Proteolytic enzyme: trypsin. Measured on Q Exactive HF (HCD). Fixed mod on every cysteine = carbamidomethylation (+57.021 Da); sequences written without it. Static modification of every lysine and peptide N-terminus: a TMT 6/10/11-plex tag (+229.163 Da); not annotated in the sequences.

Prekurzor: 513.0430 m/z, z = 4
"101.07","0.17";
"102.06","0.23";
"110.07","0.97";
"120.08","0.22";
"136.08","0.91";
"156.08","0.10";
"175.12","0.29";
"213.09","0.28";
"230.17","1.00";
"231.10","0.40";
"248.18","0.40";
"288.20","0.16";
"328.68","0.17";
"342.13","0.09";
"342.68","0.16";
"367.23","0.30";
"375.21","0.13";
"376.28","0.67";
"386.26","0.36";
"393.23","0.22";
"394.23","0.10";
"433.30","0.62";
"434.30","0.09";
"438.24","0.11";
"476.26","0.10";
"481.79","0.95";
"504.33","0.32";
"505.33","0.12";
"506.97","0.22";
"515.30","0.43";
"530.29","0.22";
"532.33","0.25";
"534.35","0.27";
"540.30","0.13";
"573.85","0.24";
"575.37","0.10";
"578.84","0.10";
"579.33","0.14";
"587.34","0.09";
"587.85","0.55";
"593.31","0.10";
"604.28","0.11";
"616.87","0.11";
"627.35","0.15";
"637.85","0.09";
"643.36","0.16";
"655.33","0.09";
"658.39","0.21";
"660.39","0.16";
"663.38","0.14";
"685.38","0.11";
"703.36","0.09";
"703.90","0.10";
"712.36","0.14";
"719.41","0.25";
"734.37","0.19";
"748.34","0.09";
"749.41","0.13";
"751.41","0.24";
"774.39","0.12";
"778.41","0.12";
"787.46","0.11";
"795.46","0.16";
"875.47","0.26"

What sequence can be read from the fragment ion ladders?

The precursor ion at m/z 513.0430 carries charge 4+, so its neutral mass is 2048.143 Da.

y-ion series, C-terminus onward, starting at 19.018 (water plus a proton):
y1 376.28: +357.26 = K(+229.16)
y2 433.30: +57.02 = G
y3 534.35: +101.05 = T
y4 663.38: +129.03 = E
y5 778.41: +115.03 = D
y6 875.47: +97.06 = P
From the end of the y ladder to the whole peptide (MH+): 1173.68 = residues not identified by this step

The b series is read from the N-terminus and starts from a proton (1.007):
b(n) 386.26: +385.25 = tentatively R, or G + V, after taking off the terminal +229.16, order unknown
b(n) 515.30: +129.04 = E
b(n) 643.36: +128.06 = Q

Joining the ladders at b 643.36 and y 875.47: 531.33 = residues not identified by this step

Combined: [385.25 Da]EQ[531.33 Da]PDETGK. These steps give only the mass of each gap.

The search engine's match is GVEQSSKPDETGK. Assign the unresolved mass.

The gap of 385.25 is [+229.1629]-GV, calculated 385.253.
The gap of 531.33 is SSK[+229.1629], calculated 531.322.
Its calculated mass is 2048.136 Da, and the precursor gives 2048.143.

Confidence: 99%
Peaks accounted for:
376.28: y(1)
433.30: y(2)
534.35: y(3)
663.38: y(4)
778.41: y(5)
875.47: y(6)
438.24: y(6) 2+
616.87: y(7) 2+
660.39: y(8) 2+
703.90: y(9) 2+
386.26: b(2)
515.30: b(3)
643.36: b(4)
587.85: b(7) 2+
578.84: b(7)-H2O 2+
579.33: b(7)-NH3 2+
749.41: b(10)-H2O 2+
342.13: int PDE
532.33: int SSK
101.07: Imm-Q
102.06: Imm-E
230.17: tag ion